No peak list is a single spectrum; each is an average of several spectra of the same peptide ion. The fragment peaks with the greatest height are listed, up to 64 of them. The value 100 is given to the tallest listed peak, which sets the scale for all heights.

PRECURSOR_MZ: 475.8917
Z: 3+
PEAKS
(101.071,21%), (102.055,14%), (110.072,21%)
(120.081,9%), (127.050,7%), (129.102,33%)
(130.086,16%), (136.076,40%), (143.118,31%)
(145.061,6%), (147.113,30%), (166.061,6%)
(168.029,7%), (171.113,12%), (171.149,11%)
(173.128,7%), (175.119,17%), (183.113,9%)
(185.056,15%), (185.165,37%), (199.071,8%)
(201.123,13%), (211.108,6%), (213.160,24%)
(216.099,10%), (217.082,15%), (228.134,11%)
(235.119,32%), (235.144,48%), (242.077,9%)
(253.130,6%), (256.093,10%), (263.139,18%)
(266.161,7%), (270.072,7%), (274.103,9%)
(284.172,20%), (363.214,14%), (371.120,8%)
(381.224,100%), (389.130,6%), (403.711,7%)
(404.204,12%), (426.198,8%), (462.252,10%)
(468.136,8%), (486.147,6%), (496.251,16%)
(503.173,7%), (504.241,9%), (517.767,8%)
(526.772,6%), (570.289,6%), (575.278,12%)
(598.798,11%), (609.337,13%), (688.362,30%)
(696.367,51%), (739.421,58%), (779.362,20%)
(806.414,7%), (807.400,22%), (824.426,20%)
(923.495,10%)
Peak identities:
y3: 381.224
y6: 696.367
y1-H2O: 129.102
y1: 147.113
y7-NH3: 807.400
immonium Q: 101.071
immonium H: 110.072
y7: 824.426
y2: 284.172
y1-NH3: 130.086
y4: 496.251
immonium E: 102.055
y3-H2O: 363.214
y5: 609.337
y7-NH3²⁺: 404.204
y11²⁺: 598.798
y8: 923.495
y8²⁺: 462.252
int(GSE-H2O): 256.093
int(GSE): 274.103
y9-H2O²⁺: 517.767
b5: 503.173
y7-H2O²⁺: 403.711
y2-H2O: 266.161
b3-NH3: 270.072
y7-H2O: 806.414
b5-NH3: 486.147
y10²⁺: 570.289
int(N(deam)GSE): 389.130
y9²⁺: 526.772
Match: NN(deam)GSEVQSLDPHK
ID confidence: good
PTMs: deamidation on N2
Monoisotopic mass: 1424.6532 Da
Protein match: Periplasmic oligopeptide-binding protein OppA (oppA, P23843)
Location: 44-56
Species: Escherichia coli
Stretches of unproven order: N1-N2

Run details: The sample comes from Escherichia coli. Precursor fragmentation: HCD.